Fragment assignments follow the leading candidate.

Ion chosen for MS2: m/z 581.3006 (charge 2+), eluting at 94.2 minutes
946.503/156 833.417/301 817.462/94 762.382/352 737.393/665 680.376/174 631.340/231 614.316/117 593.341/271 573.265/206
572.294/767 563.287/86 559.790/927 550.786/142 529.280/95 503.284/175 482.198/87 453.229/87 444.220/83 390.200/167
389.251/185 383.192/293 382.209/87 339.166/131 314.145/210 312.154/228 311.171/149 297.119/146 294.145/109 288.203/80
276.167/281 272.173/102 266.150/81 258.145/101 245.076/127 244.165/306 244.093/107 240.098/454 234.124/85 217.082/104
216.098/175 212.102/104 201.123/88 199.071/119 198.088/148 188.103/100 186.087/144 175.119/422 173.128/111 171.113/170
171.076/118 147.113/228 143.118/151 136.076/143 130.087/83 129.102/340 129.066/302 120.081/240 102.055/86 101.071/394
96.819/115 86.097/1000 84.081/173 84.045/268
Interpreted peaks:
147.113,y1+ +K
390.200,y3+ +NE
503.284,y4+ +L
631.340,y5+ +Q
762.382,y6+ +M
833.417,y7+ +A
946.503,y8+ +L
216.098,b2+ +QS
129.102,y1-H2O+
130.087,y1-NH3+
258.145,y2-H2O+
614.316,y5-NH3+
198.088,b2-H2O+
199.071,b2-NH3+
311.171,b3-H2O+
312.154,b3-NH3+
382.209,b4-H2O+
383.192,b4-NH3+
101.071,a1+
188.103,a2+
572.294,precursor-H2O++
84.045,E-H2O immonium
84.081,K-NH3 immonium
86.097,L/I immonium
102.055,E immonium
Sequence: QSLAMQLNEK [99%]
Elemental formula: C48H84N14O17S
Calculated monoisotopic mass: 1160.5860 Da
Mass error: +0.6 ppm
Explained intensity: 45%
Bonds covered: 7 of 9
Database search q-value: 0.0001
Observed mass: 1160.587 Da

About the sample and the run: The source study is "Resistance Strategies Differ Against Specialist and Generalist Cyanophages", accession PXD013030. The study examines how naturally resistant marine Synechococcus cyanobacteria resist infection by specialist and generalist cyanophages, and whether resistance acts outside the cell (blocking entry) or inside it (arrest during infection). Proteomics was run on cyanobacterial cultures infected with cyanophages, plus an uninfected culture. The sample: organism: Synechococcus; treatment: uninfected. Digestion protease: trypsin. Instrument: Q Exactive (fragmentation by HCD).